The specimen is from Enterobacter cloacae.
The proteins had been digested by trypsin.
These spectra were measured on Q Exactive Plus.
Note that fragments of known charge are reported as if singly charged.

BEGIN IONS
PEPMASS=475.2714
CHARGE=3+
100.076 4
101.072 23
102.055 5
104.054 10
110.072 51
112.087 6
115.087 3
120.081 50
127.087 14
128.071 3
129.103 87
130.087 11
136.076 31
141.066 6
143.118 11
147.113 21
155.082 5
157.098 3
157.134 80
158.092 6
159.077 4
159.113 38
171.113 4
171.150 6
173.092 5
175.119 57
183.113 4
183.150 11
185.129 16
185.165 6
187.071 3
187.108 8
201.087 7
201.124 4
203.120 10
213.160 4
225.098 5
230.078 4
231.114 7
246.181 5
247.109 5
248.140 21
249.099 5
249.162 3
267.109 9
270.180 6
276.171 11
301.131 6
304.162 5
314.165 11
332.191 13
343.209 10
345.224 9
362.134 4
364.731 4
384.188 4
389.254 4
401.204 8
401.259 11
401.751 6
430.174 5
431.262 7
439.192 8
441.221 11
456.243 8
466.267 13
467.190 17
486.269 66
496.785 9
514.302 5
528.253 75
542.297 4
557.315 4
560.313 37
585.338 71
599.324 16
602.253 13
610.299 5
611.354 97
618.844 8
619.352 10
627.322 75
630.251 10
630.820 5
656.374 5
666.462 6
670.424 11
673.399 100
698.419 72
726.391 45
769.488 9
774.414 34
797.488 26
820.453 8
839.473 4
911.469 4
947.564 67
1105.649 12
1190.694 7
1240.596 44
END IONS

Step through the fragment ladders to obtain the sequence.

From precursor m/z 475.2714 and charge 3+, the neutral mass comes to 1422.792 Da.

y ions: C-terminus first, starting mass water plus a proton (19.018):
y1 175.119: +156.101 = R
y2 304.162: +129.043 = E
y3 441.221: +137.059 = H
y4 528.253: +87.032 = S
y5 627.322: +99.069 = V
y6 726.391: +99.069 = V
y7 839.473: +113.082 = L/I
Remainder from the last y ion to MH+: 584.33 = a gap, left open

The b ions, taken from the N-terminus, build up from a proton (1.007):
b? 486.269: +485.262 = a gap, left open
b? 585.338: +99.069 = V
b? 698.419: +113.081 = L/I
b? 797.488: +99.069 = V

So far the sequence reads {485.262}VLVVSHER, with masses in place of the unread parts. I and L are not distinguished.

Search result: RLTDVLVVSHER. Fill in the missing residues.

485.262 = RLTD (calculated 485.260)
Peptide mass: 1422.794 Da (calculated).

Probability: 0.99
Peaks accounted for: 102.055 imm E, 110.072 imm H, 112.087 imm R-17, 127.087 b2-17^2, 158.092 y1-17, 175.119 y1, 304.162 y2, 314.165 y5^2, 441.221 y3, 486.269 b4, 528.253 y4, 585.338 b5, 610.299 y5-17, 627.322 y5, 670.424 a6, 698.419 b6, 726.391 y6, 797.488 b7, 839.473 y7